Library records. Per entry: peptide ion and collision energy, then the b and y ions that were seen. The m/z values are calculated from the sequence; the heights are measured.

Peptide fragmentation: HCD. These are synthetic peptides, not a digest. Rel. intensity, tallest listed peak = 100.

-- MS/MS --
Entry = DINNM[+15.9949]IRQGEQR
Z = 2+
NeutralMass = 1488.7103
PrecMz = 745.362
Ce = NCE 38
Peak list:
- 303.178 [100%] <y2>
- 175.119 [54%] <y1>
- 617.300 [31%] <y5>
- 489.242 [24%] <y4>
- 229.118 [20%] <b2>
- 443.746 [16%] <y7++>
- 343.161 [11%] <b3>
- 687.849 [9%] <y11++>
- 457.204 [8%] <b4>
- 387.204 [5%] <y6++>
- 1187.547 [5%] <b10>
- 432.220 [3%] <y3>
- 773.401 [2%] <y6>
- 604.240 [2%] <b5>

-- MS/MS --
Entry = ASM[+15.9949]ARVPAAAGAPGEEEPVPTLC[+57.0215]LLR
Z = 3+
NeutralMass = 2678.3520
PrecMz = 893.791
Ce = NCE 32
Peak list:
- 1068.623 [100%] <y9>
- 872.502 [85%] <y7>
- 1070.541 [74%] <b12>
- 436.755 [32%] <y7++>
- 175.119 [23%] <y1>
- 805.416 [20%] <y14++>
- 500.256 [20%] <b11++>
- 1197.666 [15%] <y10>
- 999.504 [14%] <b11>
- 871.445 [13%] <b9>
- 1326.709 [12%] <y11>
- 436.226 [11%] <b9++>
- 942.483 [11%] <b10>
- 471.745 [11%] <b10++>
- 1609.825 [11%] <y14>
- 632.318 [10%] <b6>
- 561.318 [8%] <y4>
- 800.408 [8%] <b8>
- 775.449 [8%] <y6>
- 400.708 [7%] <b8++>
- 674.402 [7%] <y5>
- 971.571 [6%] <y8>
- 535.774 [4%] <b12++>
- 1512.773 [4%] <y13>
- 401.287 [4%] <y3>
- 1455.751 [4%] <y12>
- 288.203 [4%] <y2>
- 533.250 [3%] <b5>
- 159.076 [3%] <b2>
- 365.189 [3%] <b7++>

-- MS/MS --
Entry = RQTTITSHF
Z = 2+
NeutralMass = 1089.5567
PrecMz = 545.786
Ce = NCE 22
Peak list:
- 463.246 [100%] <b8++>
- 788.426 [32%] <b7>
- 303.145 [18%] <y2>
- 701.394 [10%] <b6>
- 600.346 [10%] <b5>
- 491.225 [7%] <y4>
- 390.177 [6%] <y3>
- 166.086 [5%] <y1>

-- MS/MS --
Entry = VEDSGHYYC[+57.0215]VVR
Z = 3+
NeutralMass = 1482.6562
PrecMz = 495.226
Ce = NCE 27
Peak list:
- 628.280 [100%] <y10++>
- 692.801 [73%] <y11++>
- 570.766 [23%] <y9++>
- 229.118 [19%] <b2>
- 859.413 [16%] <y6>
- 696.350 [15%] <y5>
- 498.740 [13%] <y7++>
- 527.250 [8%] <y8++>
- 533.286 [7%] <y4>
- 175.119 [5%] <y1>
- 373.256 [3%] <y3>
- 274.187 [2%] <y2>
- 344.145 [1%] <b3>
- 625.258 [1%] <b6>
- 313.132 [1%] <b6++>
- 996.472 [1%] <y7>
- 1053.493 [1%] <y8>
- 1111.415 [1%] <b9>
- 1210.483 [1%] <b10>
- 430.210 [1%] <y6++>
- 394.664 [1%] <b7++>
- 1140.526 [1%] <y9>
- 556.211 [1%] <b9++>
- 788.321 [1%] <b7>
- 267.147 [1%] <y4++>
- 348.679 [1%] <y5++>